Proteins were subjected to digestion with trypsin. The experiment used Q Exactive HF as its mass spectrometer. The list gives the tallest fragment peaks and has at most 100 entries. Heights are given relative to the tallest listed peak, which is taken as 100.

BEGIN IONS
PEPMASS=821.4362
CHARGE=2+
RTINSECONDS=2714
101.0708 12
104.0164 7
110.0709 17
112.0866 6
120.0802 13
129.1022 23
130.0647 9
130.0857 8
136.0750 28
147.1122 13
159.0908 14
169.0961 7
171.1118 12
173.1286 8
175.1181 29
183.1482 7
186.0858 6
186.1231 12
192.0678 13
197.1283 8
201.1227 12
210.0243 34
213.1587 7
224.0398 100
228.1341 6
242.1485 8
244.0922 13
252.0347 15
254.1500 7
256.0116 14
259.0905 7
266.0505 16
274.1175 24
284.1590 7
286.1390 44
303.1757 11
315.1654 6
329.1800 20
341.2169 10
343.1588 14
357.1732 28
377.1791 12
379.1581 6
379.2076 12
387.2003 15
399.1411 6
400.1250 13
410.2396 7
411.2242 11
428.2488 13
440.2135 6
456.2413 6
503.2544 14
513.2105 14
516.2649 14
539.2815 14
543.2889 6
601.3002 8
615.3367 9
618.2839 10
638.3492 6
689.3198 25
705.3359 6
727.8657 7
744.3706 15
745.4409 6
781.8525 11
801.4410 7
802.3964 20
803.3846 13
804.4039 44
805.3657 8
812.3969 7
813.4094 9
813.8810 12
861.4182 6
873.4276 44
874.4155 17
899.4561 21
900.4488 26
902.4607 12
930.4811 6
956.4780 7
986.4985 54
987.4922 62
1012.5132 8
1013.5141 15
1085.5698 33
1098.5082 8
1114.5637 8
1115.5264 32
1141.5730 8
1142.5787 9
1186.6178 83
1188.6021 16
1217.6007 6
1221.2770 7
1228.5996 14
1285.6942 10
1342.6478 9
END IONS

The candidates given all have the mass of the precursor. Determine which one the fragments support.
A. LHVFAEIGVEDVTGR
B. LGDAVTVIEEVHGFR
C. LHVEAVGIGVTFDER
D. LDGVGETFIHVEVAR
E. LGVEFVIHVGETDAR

Answer: B

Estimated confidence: confident
Ions assigned:
imm H	110.0709
imm R-NH3	112.0866
imm F	120.0802
b2	171.1118
y1	175.1181
internal-GDA	244.0922
b3	286.1390
a4	329.1800
internal-GDAV	343.1588
b4	357.1732
y3	379.2076
a5	428.2488
b5	456.2413
y4	516.2649
b6-H2O	539.2815
y9++	543.2889
y5	615.3367
b7-H2O	638.3492
y13-NH3++	727.8657
y6	744.3706
y7	873.4276
y8	986.4985
y9	1085.5698
y10	1186.6178
y11	1285.6942